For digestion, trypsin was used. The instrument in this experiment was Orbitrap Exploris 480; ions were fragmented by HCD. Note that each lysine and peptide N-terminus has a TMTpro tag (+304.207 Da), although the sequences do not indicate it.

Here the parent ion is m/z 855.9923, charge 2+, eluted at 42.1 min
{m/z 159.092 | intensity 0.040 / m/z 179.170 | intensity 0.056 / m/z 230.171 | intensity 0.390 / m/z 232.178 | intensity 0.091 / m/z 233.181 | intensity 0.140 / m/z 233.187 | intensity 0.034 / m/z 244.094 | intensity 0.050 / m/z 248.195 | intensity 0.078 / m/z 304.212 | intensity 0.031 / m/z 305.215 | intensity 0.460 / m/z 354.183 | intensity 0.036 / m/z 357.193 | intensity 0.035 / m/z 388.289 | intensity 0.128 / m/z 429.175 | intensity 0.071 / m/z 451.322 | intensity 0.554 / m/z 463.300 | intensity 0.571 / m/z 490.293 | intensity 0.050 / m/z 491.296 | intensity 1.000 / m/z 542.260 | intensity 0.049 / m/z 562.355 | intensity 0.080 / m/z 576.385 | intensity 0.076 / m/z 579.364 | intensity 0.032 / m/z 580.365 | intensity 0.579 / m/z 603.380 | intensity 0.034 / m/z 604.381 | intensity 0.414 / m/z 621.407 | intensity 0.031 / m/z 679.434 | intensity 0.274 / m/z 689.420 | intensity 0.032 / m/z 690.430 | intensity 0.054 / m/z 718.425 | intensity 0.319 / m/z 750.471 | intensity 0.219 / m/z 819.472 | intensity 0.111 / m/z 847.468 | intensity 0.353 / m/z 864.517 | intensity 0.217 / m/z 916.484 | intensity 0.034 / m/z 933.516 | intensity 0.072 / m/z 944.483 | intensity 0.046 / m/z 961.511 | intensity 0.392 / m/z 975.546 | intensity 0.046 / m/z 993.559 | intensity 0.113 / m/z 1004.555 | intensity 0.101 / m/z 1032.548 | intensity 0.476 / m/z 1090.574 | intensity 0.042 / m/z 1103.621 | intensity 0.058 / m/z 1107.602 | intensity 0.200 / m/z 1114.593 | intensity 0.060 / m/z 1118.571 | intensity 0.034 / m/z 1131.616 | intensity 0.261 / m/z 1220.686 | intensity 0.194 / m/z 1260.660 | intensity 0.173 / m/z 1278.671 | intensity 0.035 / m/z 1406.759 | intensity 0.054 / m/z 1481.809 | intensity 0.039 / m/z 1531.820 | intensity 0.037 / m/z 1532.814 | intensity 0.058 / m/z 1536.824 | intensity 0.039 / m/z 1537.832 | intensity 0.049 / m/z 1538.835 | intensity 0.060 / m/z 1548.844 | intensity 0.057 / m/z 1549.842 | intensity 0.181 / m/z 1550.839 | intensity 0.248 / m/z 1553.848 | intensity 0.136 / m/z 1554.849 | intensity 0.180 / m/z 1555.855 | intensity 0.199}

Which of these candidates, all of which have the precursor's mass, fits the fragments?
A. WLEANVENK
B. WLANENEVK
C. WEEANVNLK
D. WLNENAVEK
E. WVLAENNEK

D
Ion types: b and y; matched: 6 for A, 8 for B, 4 for C, 16 for D and 6 for E.

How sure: firm
Ions assigned:
mz,ion
491.30,b1
580.37,y2
463.30,a1
451.32,y1
1032.55,b6
305.22,tag ion
604.38,b2
961.51,b5
847.47,b4
718.43,b3
679.43,y3
1131.62,b7
750.47,y4
864.52,y5
1107.60,y7
1220.69,y8
1260.66,b8
993.56,y6
819.47,a4
1004.56,a6
562.36,y2-H2O
576.39,a2
933.52,a5
429.18,internal-NENA
1114.59,b7-NH3
1103.62,a7
690.43,a3
244.09,internal-NE
975.55,y6-H2O
944.48,b5-NH3
1090.57,y7-NH3
159.09,imm. W